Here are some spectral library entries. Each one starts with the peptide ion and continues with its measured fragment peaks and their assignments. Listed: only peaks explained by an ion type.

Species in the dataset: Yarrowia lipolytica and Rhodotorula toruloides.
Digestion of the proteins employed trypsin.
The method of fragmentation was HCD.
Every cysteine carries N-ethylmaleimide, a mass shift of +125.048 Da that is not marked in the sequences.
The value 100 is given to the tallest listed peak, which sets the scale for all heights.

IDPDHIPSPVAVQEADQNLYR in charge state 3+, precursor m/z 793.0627
mz 1008.472, rel 100.0, annotation y8; mz 879.431, rel 98.1, annotation y7; mz 1136.532, rel 83.6, annotation y9; mz 808.394, rel 53.4, annotation y6; mz 1119.502, rel 32.8, annotation y9-NH3; mz 691.342, rel 32.8, annotation b6; mz 693.365, rel 31.1, annotation y5; mz 559.765, rel 30.2, annotation y9-H2O^2
mz 338.182, rel 27.1, annotation y2; mz 1142.582, rel 27.0, annotation b11; mz 1075.043, rel 26.2, annotation y19^2; mz 175.118, rel 21.7, annotation y1; mz 463.229, rel 21.4, annotation int. PDHI; mz 1235.601, rel 21.0, annotation y10; mz 1241.652, rel 20.0, annotation b12; mz 571.794, rel 19.3, annotation b11^2
mz 1306.634, rel 17.9, annotation y11; mz 451.266, rel 15.0, annotation y3; mz 201.123, rel 15.0, annotation a2; mz 1071.553, rel 15.0, annotation b10; mz 565.314, rel 14.8, annotation y4; mz 229.118, rel 14.4, annotation b2; mz 568.767, rel 12.3, annotation y9^2; mz 676.347, rel 12.2, annotation y5-NH3
mz 1118.524, rel 11.2, annotation y9-H2O; mz 578.254, rel 11.0, annotation b5; mz 258.109, rel 8.9, annotation int. QE; mz 136.074, rel 8.6, annotation imm Y; mz 486.743, rel 8.1, annotation b9^2
Assignment confidence: confident

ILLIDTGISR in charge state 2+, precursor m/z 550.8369
mz 874.498, rel 100.0, annotation y8; mz 199.181, rel 63.0, annotation a2; mz 227.176, rel 60.2, annotation b2; mz 761.415, rel 55.1, annotation y7; mz 648.331, rel 54.2, annotation y6; mz 340.260, rel 20.3, annotation b3; mz 533.305, rel 19.7, annotation y5; mz 987.579, rel 13.2, annotation y9
mz 432.256, rel 5.9, annotation y4; mz 437.755, rel 3.8, annotation y8^2; mz 175.119, rel 2.9, annotation y1; mz 630.319, rel 2.1, annotation y6-H2O; mz 425.348, rel 2.0, annotation a4; mz 262.151, rel 1.9, annotation y2; mz 342.204, rel 1.9, annotation int. LID; mz 453.346, rel 1.3, annotation b4
mz 428.751, rel 1.3, annotation y8-H2O^2; mz 856.489, rel 1.2, annotation y8-H2O; mz 743.406, rel 1.2, annotation y7-H2O; mz 173.129, rel 1.2, annotation int. IS-CO; mz 455.290, rel 1.2, annotation int. LLID; mz 372.206, rel 1.2, annotation y7-H2O^2; mz 201.124, rel 1.1, annotation int. IS; mz 375.232, rel 1.1, annotation y3
mz 494.300, rel 1.1, annotation y9^2
Assignment confidence: confident